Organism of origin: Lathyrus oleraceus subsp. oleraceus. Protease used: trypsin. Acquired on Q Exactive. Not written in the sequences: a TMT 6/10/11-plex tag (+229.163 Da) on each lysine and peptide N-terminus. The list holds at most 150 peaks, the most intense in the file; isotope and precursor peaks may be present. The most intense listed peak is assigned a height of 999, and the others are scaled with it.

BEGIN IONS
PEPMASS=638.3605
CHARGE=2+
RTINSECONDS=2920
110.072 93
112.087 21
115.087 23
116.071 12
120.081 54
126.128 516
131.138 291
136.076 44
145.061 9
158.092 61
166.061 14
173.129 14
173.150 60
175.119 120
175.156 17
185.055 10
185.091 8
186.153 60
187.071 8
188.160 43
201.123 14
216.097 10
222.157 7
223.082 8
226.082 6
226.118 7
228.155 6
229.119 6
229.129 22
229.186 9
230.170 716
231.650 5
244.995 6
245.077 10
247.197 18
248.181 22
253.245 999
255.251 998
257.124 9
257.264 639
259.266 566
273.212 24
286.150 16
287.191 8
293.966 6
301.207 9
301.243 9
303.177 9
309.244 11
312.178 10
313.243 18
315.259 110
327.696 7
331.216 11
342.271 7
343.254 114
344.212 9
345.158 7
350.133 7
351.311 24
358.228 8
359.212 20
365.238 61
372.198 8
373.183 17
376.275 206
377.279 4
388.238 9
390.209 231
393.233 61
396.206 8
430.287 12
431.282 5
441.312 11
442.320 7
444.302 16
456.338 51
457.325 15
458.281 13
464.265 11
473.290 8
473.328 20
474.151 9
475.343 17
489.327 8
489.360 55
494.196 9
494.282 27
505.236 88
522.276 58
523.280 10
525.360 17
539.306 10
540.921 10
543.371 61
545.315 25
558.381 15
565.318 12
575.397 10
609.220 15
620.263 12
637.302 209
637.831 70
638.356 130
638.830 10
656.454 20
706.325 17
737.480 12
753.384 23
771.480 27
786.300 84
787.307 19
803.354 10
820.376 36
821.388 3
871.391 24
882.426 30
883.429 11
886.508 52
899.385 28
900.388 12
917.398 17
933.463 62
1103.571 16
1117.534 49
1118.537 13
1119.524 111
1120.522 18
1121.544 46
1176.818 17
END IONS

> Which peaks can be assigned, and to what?
175.119: y1 +R | 303.177: y3 +GA | 390.209: y4 +S | 505.236: y5 +D | 620.263: y6 +D | 820.376: y8 +SI | 933.463: y9 +L | 343.254: b1 +I | 456.338: b2 +L | 543.371: b3 +S | 656.454: b4 +I | 771.480: b5 +D | 886.508: b6 +D | 158.092: y1-NH3 | 229.129: y2-NH3 | 286.150: y3-NH3 | 372.198: y4-H2O | 373.183: y4-NH3 | 803.354: y8-NH3 | 525.360: b3-H2O | 315.259: a1 | 638.356: parent²⁺ | 112.087: imm R-NH3 | 230.170: cleaved tag | 126.128: tag reporter | 131.138: tag reporter

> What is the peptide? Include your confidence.
ILSIDDSGAR
Assignment confidence: 0.99
Also possible: n/a

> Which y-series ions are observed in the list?
y1, y3, y4, y5, y6, y8 and y9.